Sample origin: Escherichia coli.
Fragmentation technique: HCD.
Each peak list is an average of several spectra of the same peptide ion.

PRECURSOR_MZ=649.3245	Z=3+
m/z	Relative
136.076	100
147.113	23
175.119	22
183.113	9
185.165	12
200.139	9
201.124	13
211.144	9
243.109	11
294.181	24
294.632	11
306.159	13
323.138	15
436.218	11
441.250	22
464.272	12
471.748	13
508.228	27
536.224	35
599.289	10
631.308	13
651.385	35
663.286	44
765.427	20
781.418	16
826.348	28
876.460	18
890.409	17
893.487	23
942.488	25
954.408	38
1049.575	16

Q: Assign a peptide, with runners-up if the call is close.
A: {"RSM[+15.9949]NTGYAGVQNPLFFK": "99%"}

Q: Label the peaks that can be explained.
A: 136.076 is Y immonium; 147.113 is y1; 211.144 is internal PL; 243.109 is internal QN; 294.181 is y2; 294.632 is b5-H2O++; 323.138 is b6-H2O++; 441.250 is y3; 599.289 is b6-CH4SO; 651.385 is y5; 663.286 is b6; 765.427 is y6; 826.348 is b7; 876.460 is y7-NH3; 890.409 is b9-CH4SO; 893.487 is y7; 954.408 is b9; 1049.575 is y9

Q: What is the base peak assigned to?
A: The peak at m/z 136.076 belongs to Y immonium, i.e. the immonium ion of tyrosine.

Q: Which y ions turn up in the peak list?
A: y1, y2, y3, y5, y6, y7 and y9.

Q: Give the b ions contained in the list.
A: b6, b7 and b9.

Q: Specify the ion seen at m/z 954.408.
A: Identity of m/z 954.408: b9 - the first 9 residues (RSMNTGYAG), charge 1+.